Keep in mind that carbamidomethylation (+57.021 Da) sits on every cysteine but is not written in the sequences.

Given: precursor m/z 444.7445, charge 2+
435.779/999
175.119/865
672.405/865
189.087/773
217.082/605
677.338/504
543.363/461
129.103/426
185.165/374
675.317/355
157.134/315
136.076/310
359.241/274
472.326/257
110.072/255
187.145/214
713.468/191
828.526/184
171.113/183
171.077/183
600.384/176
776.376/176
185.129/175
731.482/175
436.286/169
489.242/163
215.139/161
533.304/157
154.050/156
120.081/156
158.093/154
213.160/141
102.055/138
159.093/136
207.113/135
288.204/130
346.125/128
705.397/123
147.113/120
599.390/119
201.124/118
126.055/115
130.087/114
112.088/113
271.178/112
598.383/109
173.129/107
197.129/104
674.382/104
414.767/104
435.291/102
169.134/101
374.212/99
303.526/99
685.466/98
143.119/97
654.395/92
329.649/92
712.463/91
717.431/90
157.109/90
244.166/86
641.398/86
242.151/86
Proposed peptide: SEEALALR
Confidence in the match: confident
Modified residues: none
Elemental formula: C37H65N11O14
Monoisotopic mass: 887.4712 Da
Backbone bonds with an ion: 6 of 7
Source protein: Stage IV sporulation protein A (spoIVA, A0ABT6TF68)
Location: 194-201
Precursor neutral mass: 887.474 Da
Stretches of unproven order: S1-E2
Peak annotations: 102.055 = imm(E), 112.088 = imm(R-NH3), 157.109 = y1-H2O, 158.093 = y1-NH3, 175.119 = y1, 189.087 = a2, 217.082 = b2, 271.178 = y2-NH3, 288.204 = y2, 346.125 = b3, 359.241 = y3, 472.326 = y4, 543.363 = y5, 654.395 = y6-H2O, 672.405 = y6

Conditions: The sample is from Cohnella sp. Sample details: strain: 56 VKM B-36720; genome: JAZDQE000000000; material: culture supernatant (secretome); extract: in-gel tryptic digest. The peptides come from proteins digested with trypsin. Instrument = Q Exactive HF; fragmentation = HCD.